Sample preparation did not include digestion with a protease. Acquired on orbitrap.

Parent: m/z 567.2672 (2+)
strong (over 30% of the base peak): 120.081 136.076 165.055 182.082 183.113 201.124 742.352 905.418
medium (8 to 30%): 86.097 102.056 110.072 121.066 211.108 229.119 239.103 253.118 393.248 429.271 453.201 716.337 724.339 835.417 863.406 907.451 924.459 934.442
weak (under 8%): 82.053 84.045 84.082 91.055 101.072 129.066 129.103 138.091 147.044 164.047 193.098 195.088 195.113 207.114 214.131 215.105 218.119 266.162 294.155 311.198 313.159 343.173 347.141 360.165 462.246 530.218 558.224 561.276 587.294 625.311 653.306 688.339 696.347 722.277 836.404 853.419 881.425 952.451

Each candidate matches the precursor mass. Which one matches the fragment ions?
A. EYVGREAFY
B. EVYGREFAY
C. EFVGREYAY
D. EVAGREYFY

Option B, EVYGREFAY. The counts of b and y ions that match are 4 for A, 8 for B, 4 for C and 4 for D.

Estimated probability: 0.99
Fragment annotation:
m/z 84.05: immonium E-H2O
m/z 102.06: a1
m/z 120.08: immonium F
m/z 136.08: immonium Y
m/z 182.08: y1
m/z 201.12: a2
m/z 211.11: b2-H2O
m/z 214.13: int. GR
m/z 229.12: b2
m/z 253.12: y2
m/z 294.16: b5-H2O++
m/z 343.17: y5++
m/z 587.29: b5-H2O
m/z 716.34: b6-H2O
m/z 724.34: y6-H2O
m/z 742.35: y6
m/z 853.42: a7
m/z 863.41: b7-H2O
m/z 881.43: b7
m/z 905.42: y7
m/z 924.46: a8
m/z 934.44: b8-H2O
m/z 952.45: b8